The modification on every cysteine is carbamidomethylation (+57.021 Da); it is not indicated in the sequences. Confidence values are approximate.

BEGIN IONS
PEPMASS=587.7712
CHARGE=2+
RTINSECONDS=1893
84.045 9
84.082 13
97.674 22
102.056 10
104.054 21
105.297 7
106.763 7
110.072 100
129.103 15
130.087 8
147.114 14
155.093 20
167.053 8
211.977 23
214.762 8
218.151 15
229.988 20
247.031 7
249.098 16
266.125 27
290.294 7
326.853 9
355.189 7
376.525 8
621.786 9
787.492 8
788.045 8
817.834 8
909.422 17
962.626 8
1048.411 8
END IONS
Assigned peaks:
147.114 y1 +K
218.151 y2 +A
909.422 y9
266.125 b2 +HQ
129.103 y1-H2O
130.087 y1-NH3
249.098 b2-NH3
84.045 imm E-H2O
84.082 imm K-NH3
102.056 imm E
104.054 imm M
110.072 imm H
Sequence: HQAASAMMEAK
Estimated confidence: fairly confident, 90%
Also possible: -
Mods: none; Monoisotopic mass: 1173.5271 Da; Matched intensity: 57%; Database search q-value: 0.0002; From protein: Uncharacterized protein (LtaPh_2506200, A0A640KHE9); Organism: Leishmania tarentolae

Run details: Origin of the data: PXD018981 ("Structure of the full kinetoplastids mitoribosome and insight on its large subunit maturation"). Species in the dataset: Leishmania tarentolae and Trypanosoma cruzi cruzi. The digest was prepared with trypsin. Fragmentation was carried out by HCD, with Q Exactive as the instrument.